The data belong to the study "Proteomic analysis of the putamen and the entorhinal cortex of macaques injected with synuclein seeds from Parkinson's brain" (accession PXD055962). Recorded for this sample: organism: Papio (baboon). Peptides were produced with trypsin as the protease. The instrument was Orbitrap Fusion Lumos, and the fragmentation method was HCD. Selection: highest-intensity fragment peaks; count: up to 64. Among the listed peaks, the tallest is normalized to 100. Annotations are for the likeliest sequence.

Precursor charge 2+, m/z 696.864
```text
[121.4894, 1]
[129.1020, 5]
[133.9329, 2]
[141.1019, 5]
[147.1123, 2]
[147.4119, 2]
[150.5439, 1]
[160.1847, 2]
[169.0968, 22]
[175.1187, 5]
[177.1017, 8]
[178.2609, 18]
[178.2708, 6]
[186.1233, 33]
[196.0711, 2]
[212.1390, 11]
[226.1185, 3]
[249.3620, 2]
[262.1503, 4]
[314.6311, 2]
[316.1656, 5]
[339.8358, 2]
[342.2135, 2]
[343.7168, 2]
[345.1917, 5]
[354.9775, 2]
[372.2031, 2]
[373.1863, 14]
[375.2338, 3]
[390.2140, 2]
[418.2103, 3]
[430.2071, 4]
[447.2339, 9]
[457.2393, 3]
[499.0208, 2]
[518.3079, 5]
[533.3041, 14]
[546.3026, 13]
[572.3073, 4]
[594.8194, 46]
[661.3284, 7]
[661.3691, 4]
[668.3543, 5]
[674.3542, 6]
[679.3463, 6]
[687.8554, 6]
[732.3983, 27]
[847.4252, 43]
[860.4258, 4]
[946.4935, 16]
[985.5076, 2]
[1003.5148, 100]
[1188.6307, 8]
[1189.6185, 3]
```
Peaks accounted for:
- y1, 175.1187
- y2, 262.1503
- y3, 375.2338
- y5, 533.3041
- y7, 732.3983
- y8, 847.4252
- y9, 946.4935
- y10, 1003.5148
- y11, 1188.6307
- y11^2+, 594.8194
- y12^2+, 668.3543
- b3, 390.2140
- b4, 447.2339
- b5, 546.3026
- b6, 661.3284
- b8, 860.4258
- y10-H2O, 985.5076
- b3-H2O, 372.2031
- b3-NH3, 373.1863
- b4-NH3, 430.2071
- a2, 177.1017
- a5, 518.3079
- p-H2O^2+, 687.8554
- internal-K[Carbamidomethyl]GV, 342.2135
- internal-K[Carbamidomethyl]GVD, 457.2393
Top hit: GFK[Carbamidomethyl]GVDAQGTLSR 0.90
Mods: carbamidomethylation on K3
Theoretical neutral mass: 1391.7157 Da
Cleavages seen: 10 of 12
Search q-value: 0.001
Source protein: Myelin basic protein (MBP, A0A8I5NVH2)
Order taken from the database: A7-Q8, G9-T10